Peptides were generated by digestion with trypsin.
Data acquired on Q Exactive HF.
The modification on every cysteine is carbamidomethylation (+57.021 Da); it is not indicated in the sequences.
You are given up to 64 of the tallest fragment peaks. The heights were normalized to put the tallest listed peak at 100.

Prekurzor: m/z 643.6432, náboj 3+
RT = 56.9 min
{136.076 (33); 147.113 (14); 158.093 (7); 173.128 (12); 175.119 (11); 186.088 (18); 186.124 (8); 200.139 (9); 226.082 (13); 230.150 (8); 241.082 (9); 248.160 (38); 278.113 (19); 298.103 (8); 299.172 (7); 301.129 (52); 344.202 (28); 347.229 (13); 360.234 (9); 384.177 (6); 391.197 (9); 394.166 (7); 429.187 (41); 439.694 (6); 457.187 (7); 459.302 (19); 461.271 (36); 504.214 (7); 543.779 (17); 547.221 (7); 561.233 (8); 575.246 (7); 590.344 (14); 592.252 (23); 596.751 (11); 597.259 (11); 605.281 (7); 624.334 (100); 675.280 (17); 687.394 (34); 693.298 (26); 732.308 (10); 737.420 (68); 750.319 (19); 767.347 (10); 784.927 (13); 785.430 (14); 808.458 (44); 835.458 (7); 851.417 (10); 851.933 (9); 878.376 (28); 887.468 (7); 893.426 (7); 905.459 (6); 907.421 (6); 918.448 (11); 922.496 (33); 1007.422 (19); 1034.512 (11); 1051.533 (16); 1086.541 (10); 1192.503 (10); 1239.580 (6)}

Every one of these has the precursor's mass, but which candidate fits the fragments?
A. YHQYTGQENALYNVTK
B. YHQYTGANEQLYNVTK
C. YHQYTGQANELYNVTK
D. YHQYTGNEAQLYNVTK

YHQYTGQENALYNVTK, option A.

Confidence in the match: 99%
Fragment matches:
136.076 immonium Y
147.113 y1+
158.093 int. GQ-CO
186.088 int. GQ
230.150 y2-H2O+
248.160 y2+
278.113 int. YN
299.172 int. NAL
301.129 b2+
347.229 y3+
391.197 int. LYN
429.187 b3+
439.694 b7++
461.271 y4+
504.214 b8++
561.233 b9++
592.252 b4+
596.751 b10++
624.334 y5+
675.280 b5-H2O+
693.298 b5+
732.308 b6-H2O+
737.420 y6+
750.319 b6+
808.458 y7+
878.376 b7+
922.496 y8+
1007.422 b8+
1034.512 y9-NH3+
1051.533 y9+
1192.503 b10+